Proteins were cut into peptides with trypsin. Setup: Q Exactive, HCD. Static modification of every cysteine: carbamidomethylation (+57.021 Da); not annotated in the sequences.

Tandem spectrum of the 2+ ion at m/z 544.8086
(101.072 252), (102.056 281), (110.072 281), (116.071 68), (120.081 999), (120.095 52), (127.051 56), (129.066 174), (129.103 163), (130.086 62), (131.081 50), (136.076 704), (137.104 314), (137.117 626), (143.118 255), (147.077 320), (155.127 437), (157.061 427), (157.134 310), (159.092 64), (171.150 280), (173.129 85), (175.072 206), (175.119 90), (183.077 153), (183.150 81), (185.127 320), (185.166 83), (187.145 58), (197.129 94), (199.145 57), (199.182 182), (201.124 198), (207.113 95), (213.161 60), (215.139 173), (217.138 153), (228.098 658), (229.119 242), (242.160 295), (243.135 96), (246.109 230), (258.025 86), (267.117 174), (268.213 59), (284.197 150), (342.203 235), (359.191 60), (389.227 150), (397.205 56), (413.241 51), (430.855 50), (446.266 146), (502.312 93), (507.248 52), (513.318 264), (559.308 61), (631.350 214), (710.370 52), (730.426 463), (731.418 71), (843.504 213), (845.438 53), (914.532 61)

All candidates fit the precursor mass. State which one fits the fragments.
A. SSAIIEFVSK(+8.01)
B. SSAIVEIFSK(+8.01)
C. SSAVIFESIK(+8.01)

B
Matched ions (b and y): 8 for A, 11 for B and 7 for C.

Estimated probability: 99%
Explained peaks:
155.127 y1
242.160 y2
389.227 y3
502.312 y4
631.350 y5
730.426 y6
843.504 y7
914.532 y8
175.072 b2
246.109 b3
359.191 b4
137.117 y1-H2O
157.061 b2-H2O
228.098 b3-H2O
147.077 a2
284.197 internal-AIV
342.203 internal-IVE
413.241 internal-AIVE
102.056 immonium E
120.081 immonium F